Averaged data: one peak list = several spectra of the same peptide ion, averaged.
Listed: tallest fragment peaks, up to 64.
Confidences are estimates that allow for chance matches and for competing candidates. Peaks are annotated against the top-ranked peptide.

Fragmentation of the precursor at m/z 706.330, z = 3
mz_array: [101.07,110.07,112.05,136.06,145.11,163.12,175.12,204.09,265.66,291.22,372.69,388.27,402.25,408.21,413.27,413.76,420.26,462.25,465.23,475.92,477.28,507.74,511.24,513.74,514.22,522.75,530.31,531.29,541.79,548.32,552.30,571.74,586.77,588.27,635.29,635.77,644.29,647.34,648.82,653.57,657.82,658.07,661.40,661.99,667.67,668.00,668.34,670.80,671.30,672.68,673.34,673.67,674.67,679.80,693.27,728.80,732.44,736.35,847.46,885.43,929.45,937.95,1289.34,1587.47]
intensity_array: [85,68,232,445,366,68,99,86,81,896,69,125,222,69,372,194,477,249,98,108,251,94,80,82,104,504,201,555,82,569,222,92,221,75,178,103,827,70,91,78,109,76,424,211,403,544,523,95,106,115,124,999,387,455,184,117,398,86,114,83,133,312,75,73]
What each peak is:
  101.07 immonium Q
  145.11 whole tag
  265.66 y3-18^2+
  291.22 y1
  372.69 b6-98^2+
  402.25 y2-18
  408.21 b7-98^2+
  420.26 y2
  465.23 b8-98^2+
  514.22 b8^2+
  522.75 b9-98^2+
  530.31 y3-18
  531.29 y3-17
  548.32 y3
  571.74 b9^2+
  586.77 b10-98^2+
  635.77 b10^2+
  644.29 b11-98^2+
  661.40 y4
  673.67 p-98^3+
  679.80 b12-98^2+
  693.27 b11^2+
  728.80 b12^2+
  732.44 y5
  736.35 b13-98^2+
  847.46 y6
  929.45 b8-98
Possible identities:
1. [+144.1021]-SS[+79.9663]SRAEANDQDAIQEK[+144.1021]	tentative
2. [+144.1021]-S[+79.9663]SSRAEANDQDAIQEK[+144.1021]	speculative
3. [+144.1021]-SSS[+79.9663]RAEANDQDAIQEK[+144.1021]	speculative
Too few site-determining ions to place the modification firmly.

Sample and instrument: Derived from Mus musculus. Fragmented using HCD.